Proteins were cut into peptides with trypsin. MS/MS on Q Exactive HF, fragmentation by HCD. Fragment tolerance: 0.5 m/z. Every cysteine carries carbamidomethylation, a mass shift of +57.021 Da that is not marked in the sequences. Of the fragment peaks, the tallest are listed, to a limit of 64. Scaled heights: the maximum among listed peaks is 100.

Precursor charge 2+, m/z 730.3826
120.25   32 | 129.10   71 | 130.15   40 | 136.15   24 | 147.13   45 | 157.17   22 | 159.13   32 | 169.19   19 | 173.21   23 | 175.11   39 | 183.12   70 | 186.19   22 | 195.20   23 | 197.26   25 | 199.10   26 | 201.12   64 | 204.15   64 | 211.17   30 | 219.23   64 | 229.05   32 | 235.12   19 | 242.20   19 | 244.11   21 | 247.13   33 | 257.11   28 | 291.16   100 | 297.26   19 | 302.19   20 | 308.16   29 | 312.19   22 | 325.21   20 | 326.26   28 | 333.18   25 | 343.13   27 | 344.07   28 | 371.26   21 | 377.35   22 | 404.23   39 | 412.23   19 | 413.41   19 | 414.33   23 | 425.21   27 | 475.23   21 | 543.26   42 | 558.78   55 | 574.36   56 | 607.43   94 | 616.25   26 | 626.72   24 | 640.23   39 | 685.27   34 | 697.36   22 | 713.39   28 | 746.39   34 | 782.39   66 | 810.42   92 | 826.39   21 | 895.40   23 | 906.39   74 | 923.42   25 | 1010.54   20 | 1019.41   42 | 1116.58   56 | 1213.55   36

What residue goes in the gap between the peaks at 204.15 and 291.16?
The separation is 87.01, consistent with serine (S) at residue mass 87.03.

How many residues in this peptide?
Its length is 14 residues.

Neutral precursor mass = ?
1458.751 Da = 2 × (m/z − 1.00728).

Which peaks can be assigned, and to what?
147.13: y1, 204.15: y2, 291.16: y3, 404.23: y4, 574.36: y6, 746.39: y8, 906.39: y9, 1019.41: y10, 1116.58: y11, 558.78: y11²⁺, 1213.55: y12, 607.43: y12²⁺, 247.13: b2, 344.07: b3, 129.10: y1-H2O, 186.19: y2-H2O, 229.05: b2-H2O, 326.26: b3-H2O, 697.36: b6-NH3, 219.23: a2, 120.25: Imm-F

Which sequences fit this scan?
1) VFPPLCGDGLLSGK - 0.99

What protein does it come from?
RNA-binding protein PNO1 (PNO1, Q9NRX1), residues 59 to 72.